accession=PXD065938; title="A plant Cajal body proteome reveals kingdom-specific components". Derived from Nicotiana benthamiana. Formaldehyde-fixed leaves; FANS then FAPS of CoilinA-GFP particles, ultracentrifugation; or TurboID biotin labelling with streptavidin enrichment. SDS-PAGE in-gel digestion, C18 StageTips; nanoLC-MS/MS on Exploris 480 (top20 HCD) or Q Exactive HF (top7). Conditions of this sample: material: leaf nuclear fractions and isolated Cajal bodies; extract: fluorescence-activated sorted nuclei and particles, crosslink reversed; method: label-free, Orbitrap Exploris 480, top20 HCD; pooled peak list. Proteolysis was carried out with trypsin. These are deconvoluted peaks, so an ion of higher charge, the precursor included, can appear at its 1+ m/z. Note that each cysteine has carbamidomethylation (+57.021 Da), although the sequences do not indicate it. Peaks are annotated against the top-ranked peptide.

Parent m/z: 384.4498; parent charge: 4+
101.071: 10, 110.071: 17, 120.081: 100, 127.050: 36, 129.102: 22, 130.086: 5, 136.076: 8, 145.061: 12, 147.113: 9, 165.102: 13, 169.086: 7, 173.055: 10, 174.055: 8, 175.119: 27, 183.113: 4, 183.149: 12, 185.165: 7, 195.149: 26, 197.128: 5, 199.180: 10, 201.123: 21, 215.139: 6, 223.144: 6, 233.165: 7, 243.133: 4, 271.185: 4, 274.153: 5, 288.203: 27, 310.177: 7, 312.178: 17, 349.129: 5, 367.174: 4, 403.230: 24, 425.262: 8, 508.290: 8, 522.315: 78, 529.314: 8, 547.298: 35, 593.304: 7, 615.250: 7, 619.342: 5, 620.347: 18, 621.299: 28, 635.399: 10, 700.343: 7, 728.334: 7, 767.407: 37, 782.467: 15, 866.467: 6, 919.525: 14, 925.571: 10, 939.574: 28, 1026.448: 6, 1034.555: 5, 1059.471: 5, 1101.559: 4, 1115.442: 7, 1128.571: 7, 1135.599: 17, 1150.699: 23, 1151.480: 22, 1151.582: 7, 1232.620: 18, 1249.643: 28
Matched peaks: 110.071: imm H, 120.081: imm F, 145.061: a2, 173.055: b2, 175.119: y1, 312.178: y2, 425.262: y3, 522.315: y4, 635.399: y5, 782.467: y6, 919.525: y7, 1034.555: y8, 1135.599: y9, 1232.620: y10-17, 1249.643: y10
Top hit: GDINTDHFLPIHR
Confidence in the match: very high
Intensity explained: 39%
Neutral mass: 1533.770 Da
Residues whose order the peaks leave open: G1-D2